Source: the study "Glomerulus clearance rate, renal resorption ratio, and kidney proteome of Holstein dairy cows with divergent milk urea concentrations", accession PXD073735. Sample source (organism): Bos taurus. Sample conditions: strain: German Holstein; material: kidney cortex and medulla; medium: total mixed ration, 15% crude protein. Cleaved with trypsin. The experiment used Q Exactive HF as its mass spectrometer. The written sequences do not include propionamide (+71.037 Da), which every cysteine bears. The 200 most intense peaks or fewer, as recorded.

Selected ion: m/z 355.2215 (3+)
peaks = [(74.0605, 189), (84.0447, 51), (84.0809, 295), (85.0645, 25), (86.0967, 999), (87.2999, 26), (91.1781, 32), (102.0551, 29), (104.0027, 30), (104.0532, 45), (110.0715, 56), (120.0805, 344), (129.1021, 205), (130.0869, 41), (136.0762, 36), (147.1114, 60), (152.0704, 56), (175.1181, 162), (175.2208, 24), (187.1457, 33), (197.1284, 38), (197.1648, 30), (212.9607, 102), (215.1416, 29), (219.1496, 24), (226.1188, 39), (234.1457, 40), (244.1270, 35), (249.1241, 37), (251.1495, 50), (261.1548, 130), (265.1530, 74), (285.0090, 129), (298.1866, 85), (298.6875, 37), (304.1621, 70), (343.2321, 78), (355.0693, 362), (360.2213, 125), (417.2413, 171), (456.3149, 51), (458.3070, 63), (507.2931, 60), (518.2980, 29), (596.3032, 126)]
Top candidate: KTLITFVNK
Assignment confidence: 99%
Mods: none
Monoisotopic mass: 1062.6437 Da
Share of listed intensity explained: 56%
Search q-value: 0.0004
Measured neutral mass: 1062.643 Da
Ions assigned:
147.1114 y1
74.0605 y1(2+)
261.1548 y2
360.2213 y3
507.2931 y4
343.2321 b3
456.3149 b4
129.1021 y1-18
130.0869 y1-17
244.1270 y2-17
249.1241 internal-TF
84.0809 immonium K-17
86.0967 immonium L/I
120.0805 immonium F